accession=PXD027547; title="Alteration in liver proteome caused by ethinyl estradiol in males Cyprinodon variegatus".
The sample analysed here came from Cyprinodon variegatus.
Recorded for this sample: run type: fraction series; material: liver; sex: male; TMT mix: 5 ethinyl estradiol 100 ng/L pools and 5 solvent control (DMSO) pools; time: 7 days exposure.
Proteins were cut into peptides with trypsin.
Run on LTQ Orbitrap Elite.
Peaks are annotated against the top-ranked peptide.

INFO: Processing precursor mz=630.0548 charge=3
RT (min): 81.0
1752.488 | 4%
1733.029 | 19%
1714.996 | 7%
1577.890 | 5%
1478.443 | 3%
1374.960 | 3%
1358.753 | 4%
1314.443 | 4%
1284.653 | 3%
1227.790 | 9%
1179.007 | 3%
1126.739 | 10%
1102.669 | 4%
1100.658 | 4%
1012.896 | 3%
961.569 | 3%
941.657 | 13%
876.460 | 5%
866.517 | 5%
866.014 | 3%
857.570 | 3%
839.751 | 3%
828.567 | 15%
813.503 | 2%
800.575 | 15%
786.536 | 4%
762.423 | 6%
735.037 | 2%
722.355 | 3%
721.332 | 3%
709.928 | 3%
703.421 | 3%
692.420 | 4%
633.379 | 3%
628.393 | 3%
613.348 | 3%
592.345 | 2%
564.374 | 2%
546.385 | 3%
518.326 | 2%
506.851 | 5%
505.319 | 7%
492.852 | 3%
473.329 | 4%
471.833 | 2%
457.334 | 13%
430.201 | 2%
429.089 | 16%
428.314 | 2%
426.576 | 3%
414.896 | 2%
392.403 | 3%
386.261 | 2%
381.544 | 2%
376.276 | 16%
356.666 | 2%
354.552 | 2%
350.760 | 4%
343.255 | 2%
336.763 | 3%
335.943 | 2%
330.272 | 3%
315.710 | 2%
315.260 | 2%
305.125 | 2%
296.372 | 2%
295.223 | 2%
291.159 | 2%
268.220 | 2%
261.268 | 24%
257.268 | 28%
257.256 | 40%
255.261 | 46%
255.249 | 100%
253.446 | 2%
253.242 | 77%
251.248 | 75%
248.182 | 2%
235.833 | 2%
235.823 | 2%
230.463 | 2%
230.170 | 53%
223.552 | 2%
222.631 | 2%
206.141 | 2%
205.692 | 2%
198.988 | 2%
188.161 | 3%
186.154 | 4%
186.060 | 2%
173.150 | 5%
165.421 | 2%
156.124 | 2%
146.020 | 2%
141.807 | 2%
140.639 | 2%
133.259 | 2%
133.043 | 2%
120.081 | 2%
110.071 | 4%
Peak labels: 230.170 tag ion, 376.276 y_1, 828.567 b_3, 800.575 a_3, 941.657 b_4, 1126.739 b_6, 505.319 y_2, 762.423 y_4, 876.460 y_5, 506.851 b_5²⁺, 350.760 b_2²⁺, 692.420 b_8²⁺, 628.393 b_7²⁺, 633.379 y_3, 315.260 a_1, 343.255 b_1
Candidates:
1. (+229.16)-LK(+229.16)QLANEQEK(+229.16) (confidence 0.90)
Modifications: a TMT 6/10/11-plex tag on the N-terminus, a TMT 6/10/11-plex tag on K2 and a TMT 6/10/11-plex tag on K10
Chemical formula: C75[13C]12H149N18[15N]3O24
Monoisotopic mass: 1887.1398 Da
Backbone bonds with an ion: 9 of 9
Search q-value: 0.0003